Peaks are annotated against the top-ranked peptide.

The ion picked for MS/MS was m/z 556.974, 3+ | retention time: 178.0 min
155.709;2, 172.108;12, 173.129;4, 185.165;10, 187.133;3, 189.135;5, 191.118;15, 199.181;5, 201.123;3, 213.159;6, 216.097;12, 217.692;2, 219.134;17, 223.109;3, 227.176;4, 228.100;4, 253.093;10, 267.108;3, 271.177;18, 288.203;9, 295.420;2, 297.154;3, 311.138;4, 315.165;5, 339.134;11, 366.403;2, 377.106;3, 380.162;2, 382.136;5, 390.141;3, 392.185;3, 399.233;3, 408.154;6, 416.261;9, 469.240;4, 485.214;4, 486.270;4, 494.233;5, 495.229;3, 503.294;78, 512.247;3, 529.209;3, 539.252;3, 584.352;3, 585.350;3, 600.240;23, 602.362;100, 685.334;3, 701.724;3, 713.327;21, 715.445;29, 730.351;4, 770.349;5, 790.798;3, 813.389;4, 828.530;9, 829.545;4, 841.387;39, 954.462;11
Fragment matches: [(172.11, "y1-NH3"), (185.17, "LV-CO internal"), (189.14, "y1"), (191.12, "a2"), (199.18, "LL-CO internal"), (213.16, "LV internal"), (216.10, "SQ internal"), (227.18, "LL internal"), (253.09, "HD internal"), (267.11, "EH internal"), (271.18, "y2-NH3"), (288.20, "y2"), (297.15, "VSQ-H2O internal"), (315.17, "VSQ internal"), (382.14, "EHD internal"), (399.23, "y3-NH3"), (416.26, "y3"), (485.21, "b4"), (486.27, "y4-NH3"), (494.23, "HDLQ internal"), (503.29, "y4"), (584.35, "y5-H2O"), (600.24, "b5"), (602.36, "y5"), (685.33, "a6"), (713.33, "b6"), (715.45, "y6"), (813.39, "a7"), (828.53, "y7"), (841.39, "b7"), (954.46, "b8")]
First choice: AFEHDLQLLVSQVR[Methyl]
Reliability: very likely
Elemental formula: C75H121N21O22; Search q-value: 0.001; Source protein: Spectrin beta chain (Sptbn4, Q8VIE5); Neutral mass: 1667.900 Da; Residues whose order the peaks leave open: A1-H4

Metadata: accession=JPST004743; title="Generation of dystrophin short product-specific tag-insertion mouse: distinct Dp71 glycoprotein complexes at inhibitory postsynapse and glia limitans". Organism(s): Mus musculus. Digestion enzyme: trypsin. Measured on Q Exactive (HCD).